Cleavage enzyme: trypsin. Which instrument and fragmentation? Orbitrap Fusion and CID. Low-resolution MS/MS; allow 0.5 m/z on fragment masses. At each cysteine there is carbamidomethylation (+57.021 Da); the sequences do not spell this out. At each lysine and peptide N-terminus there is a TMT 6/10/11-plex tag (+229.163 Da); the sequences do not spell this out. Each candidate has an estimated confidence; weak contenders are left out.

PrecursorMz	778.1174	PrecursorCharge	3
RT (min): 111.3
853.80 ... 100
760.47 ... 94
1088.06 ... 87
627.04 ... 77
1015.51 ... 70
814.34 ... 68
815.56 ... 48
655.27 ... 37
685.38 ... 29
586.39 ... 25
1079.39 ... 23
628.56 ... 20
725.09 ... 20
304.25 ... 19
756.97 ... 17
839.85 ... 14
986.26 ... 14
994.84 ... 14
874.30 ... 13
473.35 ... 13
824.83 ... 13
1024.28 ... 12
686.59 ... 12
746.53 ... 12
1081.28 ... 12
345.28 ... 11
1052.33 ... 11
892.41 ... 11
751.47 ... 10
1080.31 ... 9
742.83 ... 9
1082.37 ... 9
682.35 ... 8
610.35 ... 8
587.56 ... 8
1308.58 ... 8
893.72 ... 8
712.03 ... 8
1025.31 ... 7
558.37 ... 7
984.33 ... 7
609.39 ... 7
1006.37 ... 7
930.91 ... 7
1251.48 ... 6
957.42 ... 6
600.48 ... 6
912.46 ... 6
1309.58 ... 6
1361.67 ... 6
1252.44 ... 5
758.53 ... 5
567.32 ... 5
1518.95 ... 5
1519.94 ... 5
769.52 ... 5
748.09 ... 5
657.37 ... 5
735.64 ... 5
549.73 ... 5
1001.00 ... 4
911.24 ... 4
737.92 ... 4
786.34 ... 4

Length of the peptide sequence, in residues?
17 residues long.

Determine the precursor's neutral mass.
Multiplying (m/z − 1.00728) by 3 gives a neutral mass of 2331.330 Da.

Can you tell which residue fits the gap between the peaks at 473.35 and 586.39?
The residue mass of leucine or isoleucine (L/I) is 113.08, which matches the gap of 113.04.

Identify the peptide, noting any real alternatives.
DQLVEPLGPGLKPPEER
Posterior probability: 99%

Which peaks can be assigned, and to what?
b(12) 2+ at 853.80, b(15) 2+ at 1015.51, b(5) at 814.34, y(10) 2+ at 655.27, b(4) at 685.38, b(3) at 586.39, b(16) 2+ or y(7)-H2O at 1079.39, y(2) at 304.25, y(16) 2+ at 994.84, y(14) 2+ at 874.30, b(2) at 473.35, y(13) 2+ at 824.83, b(7) at 1024.28, b(1) at 345.28, b(3) isotope at 587.56, y(10) at 1308.58, b(7) isotope at 1025.31, a(3) at 558.37, y(6) at 984.33, y(9) at 1251.48, y(10) isotope at 1309.58, y(9) isotope at 1252.44, y(12) at 1518.95, y(12) isotope at 1519.94, a(5) at 786.34

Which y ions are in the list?
y2, y6, y9, y10, y12, y13, y14 and y16.

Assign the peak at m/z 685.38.
Peak m/z 685.38 -> b(4): the first 4 residues (DQLV), charge 1+.